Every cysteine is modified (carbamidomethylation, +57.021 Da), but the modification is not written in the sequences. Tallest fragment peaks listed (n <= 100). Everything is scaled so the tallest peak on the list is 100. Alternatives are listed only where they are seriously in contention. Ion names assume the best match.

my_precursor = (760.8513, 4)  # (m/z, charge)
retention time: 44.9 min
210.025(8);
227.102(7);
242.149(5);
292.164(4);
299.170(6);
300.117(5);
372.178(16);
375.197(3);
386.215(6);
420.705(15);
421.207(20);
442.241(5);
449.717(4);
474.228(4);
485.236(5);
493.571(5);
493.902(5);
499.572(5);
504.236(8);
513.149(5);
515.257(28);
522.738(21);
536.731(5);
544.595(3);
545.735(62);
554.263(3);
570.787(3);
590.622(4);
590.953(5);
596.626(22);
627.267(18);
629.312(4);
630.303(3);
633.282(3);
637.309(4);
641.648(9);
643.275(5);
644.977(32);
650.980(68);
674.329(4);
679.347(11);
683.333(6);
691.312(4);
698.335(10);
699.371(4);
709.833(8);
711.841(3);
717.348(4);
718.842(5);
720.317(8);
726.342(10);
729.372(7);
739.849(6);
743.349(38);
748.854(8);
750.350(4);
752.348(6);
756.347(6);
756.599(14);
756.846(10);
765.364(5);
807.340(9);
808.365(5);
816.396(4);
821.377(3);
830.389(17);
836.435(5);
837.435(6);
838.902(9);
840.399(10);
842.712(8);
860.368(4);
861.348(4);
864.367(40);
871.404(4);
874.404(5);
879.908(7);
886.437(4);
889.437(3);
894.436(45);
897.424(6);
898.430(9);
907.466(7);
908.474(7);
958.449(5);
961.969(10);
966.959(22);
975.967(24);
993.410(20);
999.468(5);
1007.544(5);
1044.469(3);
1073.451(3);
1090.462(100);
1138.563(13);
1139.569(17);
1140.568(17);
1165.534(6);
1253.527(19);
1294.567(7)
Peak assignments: 375.197 [y(3)+ +REA], 504.236 [y(4)+ +E], 633.282 [y(5)+ +E], 720.317 [y(6)+ +S], 807.340 [y(7)+ +S], 864.367 [y(8)+ +G], 993.410 [y(9)+ +E], 1090.462 [y(10)+ +P], 545.735 [y(10)++], 1253.527 [y(11)+ +Y], 627.267 [y(11)++], 691.312 [y(12)++ +K], 842.712 [y(21)+++], 515.257 [b(5)+], 1044.469 [b(9)+], 522.738 [b(9)++], 698.335 [b(12)++ +ITH], 748.854 [b(13)++ +T], 499.572 [b(13)+++], 830.389 [b(14)++ +Y], 894.436 [b(15)++ +K], 596.626 [b(15)+++], 975.967 [b(16)++ +Y], 650.980 [b(16)+++], 683.333 [b(17)+++ +P], 726.342 [b(18)+++ +E], 536.731 [y(10)-H2O++], 739.849 [b(13)-H2O++], 821.377 [b(14)-H2O++], 966.959 [b(16)-H2O++], 756.347 [precursor-H2O++++], 756.599 [precursor-NH3++++], 227.102 [internal-PE], 292.164 [internal-YK], 756.846 [precursor-NH3++++ 13C]
ID: SVGRDEREDITHTYKYPEGSSEEREA (confidence 0.99)
Modifications: none
Error: -1.5 ppm
Share of listed intensity explained: 58%

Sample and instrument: Sampled organism(s): Homo sapiens. Experimental condition: material: lung tissue; clinical group: adjacent non-malignant lung tissue; method: nanoLC-MS/MS, Q Exactive Plus, data-dependent, label-free. MS2 fragmentation method: HCD.